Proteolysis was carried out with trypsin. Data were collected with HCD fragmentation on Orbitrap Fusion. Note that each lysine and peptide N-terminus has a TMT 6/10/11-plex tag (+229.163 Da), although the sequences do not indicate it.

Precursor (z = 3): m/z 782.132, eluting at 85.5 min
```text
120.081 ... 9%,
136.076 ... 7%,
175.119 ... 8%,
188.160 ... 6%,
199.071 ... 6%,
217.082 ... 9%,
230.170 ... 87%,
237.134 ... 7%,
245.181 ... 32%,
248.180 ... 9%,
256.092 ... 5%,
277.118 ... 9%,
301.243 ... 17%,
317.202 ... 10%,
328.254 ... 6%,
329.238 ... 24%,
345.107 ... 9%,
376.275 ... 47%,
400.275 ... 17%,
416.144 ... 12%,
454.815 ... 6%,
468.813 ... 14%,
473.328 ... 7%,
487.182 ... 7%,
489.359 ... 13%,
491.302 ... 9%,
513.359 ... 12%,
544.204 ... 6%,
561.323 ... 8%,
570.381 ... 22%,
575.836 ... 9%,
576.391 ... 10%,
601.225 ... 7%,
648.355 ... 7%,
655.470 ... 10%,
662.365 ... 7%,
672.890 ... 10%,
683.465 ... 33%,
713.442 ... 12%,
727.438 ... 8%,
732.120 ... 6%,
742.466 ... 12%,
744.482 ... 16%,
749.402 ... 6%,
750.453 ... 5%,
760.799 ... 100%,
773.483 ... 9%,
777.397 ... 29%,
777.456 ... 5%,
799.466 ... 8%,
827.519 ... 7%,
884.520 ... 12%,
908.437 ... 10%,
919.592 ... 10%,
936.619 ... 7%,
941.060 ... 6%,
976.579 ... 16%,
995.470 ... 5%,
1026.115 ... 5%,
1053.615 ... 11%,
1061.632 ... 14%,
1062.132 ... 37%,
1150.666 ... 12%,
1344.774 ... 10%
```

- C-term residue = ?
  K, that is, lysine.

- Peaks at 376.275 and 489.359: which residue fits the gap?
  The peaks are 113.084 apart, matching leucine or isoleucine (L/I) with residue mass 113.084.

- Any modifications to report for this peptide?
  Affirmative: oxidation on M13.

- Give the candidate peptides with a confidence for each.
  1. VALGIPRPPPPEM[Oxidation]PASLK: 0.99

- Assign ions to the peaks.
  760.799 = prec-CH4SO+++; 230.170 = tag ion; 376.275 = y1; 683.465 = b5; 245.181 = y2++; 329.238 = b1; 570.381 = b4; 400.275 = b2; 301.243 = a1; 744.482 = y5; 468.813 = b7++; 489.359 = y2; 1150.666 = y9-CH4SO; 513.359 = b3; 1053.615 = y8-CH4SO; 1344.774 = y11-CH4SO; 655.470 = a5; 576.391 = y3; 919.592 = b7-NH3; 727.438 = b12++; 936.619 = b7; 827.519 = y6-CH4SO

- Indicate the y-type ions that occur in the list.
  y1, y2, y3 and y5.

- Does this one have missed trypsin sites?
  Count: 0.

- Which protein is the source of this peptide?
  Phosphate carrier protein, mitochondrial (Mpcp2, Q9XZE4), residues 335 to 352.

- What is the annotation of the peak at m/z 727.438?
  The annotation at m/z 727.438 is b12++, which stands for the first 12 residues (VALGIPRPPPPE), charge 2+.